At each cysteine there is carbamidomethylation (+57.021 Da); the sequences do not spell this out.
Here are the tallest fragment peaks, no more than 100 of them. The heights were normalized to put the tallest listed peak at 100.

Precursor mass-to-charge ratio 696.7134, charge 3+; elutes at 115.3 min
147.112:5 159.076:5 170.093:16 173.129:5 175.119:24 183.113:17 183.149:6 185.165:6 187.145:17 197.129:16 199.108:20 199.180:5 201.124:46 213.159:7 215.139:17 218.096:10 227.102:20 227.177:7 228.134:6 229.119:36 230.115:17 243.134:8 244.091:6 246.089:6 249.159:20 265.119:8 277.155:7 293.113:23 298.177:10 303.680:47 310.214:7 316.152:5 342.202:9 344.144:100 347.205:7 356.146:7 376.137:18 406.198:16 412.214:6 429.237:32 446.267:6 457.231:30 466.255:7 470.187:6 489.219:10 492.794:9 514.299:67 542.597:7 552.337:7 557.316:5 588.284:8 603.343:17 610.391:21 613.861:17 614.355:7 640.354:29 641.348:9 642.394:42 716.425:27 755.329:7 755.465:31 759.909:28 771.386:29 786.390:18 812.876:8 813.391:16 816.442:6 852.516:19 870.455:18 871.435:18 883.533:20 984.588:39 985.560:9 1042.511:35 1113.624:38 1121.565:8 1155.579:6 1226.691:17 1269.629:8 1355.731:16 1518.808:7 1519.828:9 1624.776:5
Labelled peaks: 344.144: b3, 514.299: y4, 201.124: a2, 642.394: y5, 984.588: y8, 1113.624: y9, 229.119: b2, 429.237: a4, 755.465: y6, 457.231: b4, 759.909: y12^2, 175.119: y1, 293.113: int(YE), 249.159: int(IY-28), 883.533: y7, 613.861: y10^2, 215.139: int(EL-28), 1226.691: y10, 230.115: int(TQ), 406.198: int(IYE), 1355.731: y11, 342.202: int(DII), 492.794: y8^2, 243.134: int(EL), 265.119: int(YE-28), 227.177: int(II), 277.155: int(IY), 1518.808: y12, 816.442: y13^2, 199.180: int(II-28), 557.316: y9^2, 316.152: a3
Proposed sequence: LDDIIYELETQIKPLER (99%)
Modifications: none
Calculated mass: 2087.1150 Da
Precursor error: +1.6 ppm
Bond coverage: 13 of 16
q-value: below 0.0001
Protein: Chromosome partition protein Smc (smc, A0AAX1K2Y6)
Protein's organism: Streptococcus mutans
Neutral mass: 2087.118 Da
Probable co-eluting peptide: TAKPVILEPM(+15.99)MLVTITVPEENLGDVMGHVTAR/5 at m/z 696.37, with 347.205: y3, 610.391: b6, 640.354: y6, 771.386: y7, 852.516: b8, 870.455: y8, 1042.511: y10, 1269.629: y12, 1624.776: y15

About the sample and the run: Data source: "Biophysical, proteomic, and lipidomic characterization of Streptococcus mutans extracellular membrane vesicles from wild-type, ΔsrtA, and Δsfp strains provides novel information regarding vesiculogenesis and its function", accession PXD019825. Sample from Streptococcus mutans serotype C. Recorded for this sample: material: cytoplasmic membrane; medium: Terleckyj defined medium; genotype: wild type. Peptides were generated by digestion with trypsin. Source instrument: Q Exactive HF.